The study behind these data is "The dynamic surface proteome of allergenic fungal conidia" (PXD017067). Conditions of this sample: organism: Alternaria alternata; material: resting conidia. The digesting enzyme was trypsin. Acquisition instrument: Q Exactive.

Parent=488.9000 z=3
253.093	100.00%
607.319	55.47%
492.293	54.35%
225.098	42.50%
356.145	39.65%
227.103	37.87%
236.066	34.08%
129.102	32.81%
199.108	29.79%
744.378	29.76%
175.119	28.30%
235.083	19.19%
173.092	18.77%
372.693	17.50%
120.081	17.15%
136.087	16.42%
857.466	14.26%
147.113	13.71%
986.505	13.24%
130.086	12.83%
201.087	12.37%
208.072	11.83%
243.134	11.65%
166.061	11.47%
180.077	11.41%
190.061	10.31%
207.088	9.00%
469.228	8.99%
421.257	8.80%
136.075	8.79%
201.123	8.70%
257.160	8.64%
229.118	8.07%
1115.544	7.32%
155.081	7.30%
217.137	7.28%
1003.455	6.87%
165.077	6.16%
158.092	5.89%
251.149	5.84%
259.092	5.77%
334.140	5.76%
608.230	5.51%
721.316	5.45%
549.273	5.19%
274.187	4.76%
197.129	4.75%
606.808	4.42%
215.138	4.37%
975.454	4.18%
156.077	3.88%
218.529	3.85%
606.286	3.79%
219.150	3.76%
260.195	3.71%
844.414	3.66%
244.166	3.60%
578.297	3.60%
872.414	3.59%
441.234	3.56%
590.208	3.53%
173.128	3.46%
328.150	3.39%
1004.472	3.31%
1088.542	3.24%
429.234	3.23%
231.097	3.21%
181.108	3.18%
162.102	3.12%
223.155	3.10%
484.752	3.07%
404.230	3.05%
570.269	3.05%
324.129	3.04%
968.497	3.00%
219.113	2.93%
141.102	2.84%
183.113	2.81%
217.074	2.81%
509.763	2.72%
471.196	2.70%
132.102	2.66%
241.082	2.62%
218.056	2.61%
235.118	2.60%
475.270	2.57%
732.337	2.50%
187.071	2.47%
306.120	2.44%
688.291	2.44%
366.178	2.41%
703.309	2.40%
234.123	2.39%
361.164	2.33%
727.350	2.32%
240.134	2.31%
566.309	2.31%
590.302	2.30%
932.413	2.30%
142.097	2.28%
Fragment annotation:
| m/z | ion |
|---|---|
| 120.081 | Imm-F |
| 158.092 | y1-17 |
| 175.119 | y1 |
| 187.071 | int DA |
| 199.108 | int PE-28 |
| 215.138 | int EL-28 |
| 219.113 | int AF |
| 223.155 | int LH-28 |
| 225.098 | a2 |
| 227.103 | int PE |
| 231.097 | int EE-28 |
| 235.083 | b2-18 |
| 235.118 | int HP |
| 241.082 | int EE-18 |
| 243.134 | int EL |
| 251.149 | int LH |
| 253.093 | b2 |
| 257.160 | y2-17 |
| 259.092 | int EE |
| 274.187 | y2 |
| 324.129 | int HDA |
| 334.140 | int DAF |
| 356.145 | int PEE |
| 361.164 | b6(2+) |
| 366.178 | int LHD |
| 372.693 | y6(2+) |
| 404.230 | y3-17 |
| 421.257 | y3 |
| 429.234 | y7(2+) |
| 469.228 | int PEEL |
| 471.196 | int HDAF |
| 475.270 | y4-17 |
| 484.752 | y8-18(2+) |
| 492.293 | y4 |
| 549.273 | y9-18(2+) |
| 606.286 | int PEELH |
| 606.808 | y10(2+) |
| 607.319 | y5 |
| 608.230 | b5 |
| 703.309 | b6-18 |
| 721.316 | b6 |
| 727.350 | y6-17 |
| 744.378 | y6 |
| 857.466 | y7 |
| 968.497 | y8-18 |
| 986.505 | y8 |
| 1115.544 | y9 |
Peptide: DHPEELHDAFVR
Probability correct: 0.99
Modifications: none | Chemical formula: C64H93N19O21 | Precursor error: -0.8 ppm | Share of listed intensity explained: 65% | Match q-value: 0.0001 | Source protein: Catalase-peroxidase (katG, A0A177E2R1) | Protein positions: 411-422 | Precursor neutral mass: 1463.678 Da | Cleavage: one end was not made by the enzyme | Order not shown by the fragments: D1-H2